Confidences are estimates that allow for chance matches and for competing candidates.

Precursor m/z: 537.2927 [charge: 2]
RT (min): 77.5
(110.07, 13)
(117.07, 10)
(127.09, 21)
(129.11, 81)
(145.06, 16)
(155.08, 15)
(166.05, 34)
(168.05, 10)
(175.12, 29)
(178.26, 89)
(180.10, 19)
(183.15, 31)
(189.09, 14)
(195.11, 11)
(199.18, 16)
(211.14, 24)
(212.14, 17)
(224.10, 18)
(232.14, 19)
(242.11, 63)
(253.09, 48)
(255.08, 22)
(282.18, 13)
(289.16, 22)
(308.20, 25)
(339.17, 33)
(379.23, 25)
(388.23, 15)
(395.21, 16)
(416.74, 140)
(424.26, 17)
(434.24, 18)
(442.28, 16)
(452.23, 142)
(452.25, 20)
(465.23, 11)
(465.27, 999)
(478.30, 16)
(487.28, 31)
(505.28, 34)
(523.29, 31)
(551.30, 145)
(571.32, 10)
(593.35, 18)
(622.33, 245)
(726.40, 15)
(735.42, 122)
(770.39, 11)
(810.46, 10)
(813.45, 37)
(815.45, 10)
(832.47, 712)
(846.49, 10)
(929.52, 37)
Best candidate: SGPPLAVGYGR
Assignment confidence: 0.99
Modified residues: none
Calculated monoisotopic mass: 1072.5665 Da
Explained intensity: 84%
Bonds covered: 9 of 10
From protein: Glutamine--fructose-6-phosphate aminotransferase [isomerizing] (glmS1, Q2K8G1)
Organism: Rhizobium etli
Assignments: 175.12 -> y1, 232.14 -> y2, 395.21 -> y3, 452.23 -> y4, 551.30 -> y5, 622.33 -> y6, 735.42 -> y7, 832.47 -> y8, 416.74 -> y8++, 929.52 -> y9, 465.27 -> y9++, 145.06 -> b2, 242.11 -> b3, 339.17 -> b4, 452.25 -> b5, 523.29 -> b6, 815.45 -> y8-NH3, 224.10 -> b3-H2O, 434.24 -> b5-H2O, 505.28 -> b6-H2O, 117.07 -> a2, 424.26 -> a5, 127.09 -> internal GP-CO, 155.08 -> internal GP, 183.15 -> internal PL-CO, 195.11 -> internal PP, 211.14 -> internal PL, 282.18 -> internal PLA, 308.20 -> internal PPL, 379.23 -> internal PPLA, 478.30 -> internal PPLAV

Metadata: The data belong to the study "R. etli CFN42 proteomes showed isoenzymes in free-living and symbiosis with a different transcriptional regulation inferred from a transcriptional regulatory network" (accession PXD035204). Species sampled: Rhizobium etli CFN 42. Recorded for this sample: strain: CFN42; material: bacteroids from root nodules; setting: symbiosis with Phaseolus vulgaris; time: 18 days post-inoculation. Digestion was done with trypsin. The instrument was LTQ, and the fragmentation method was HCD.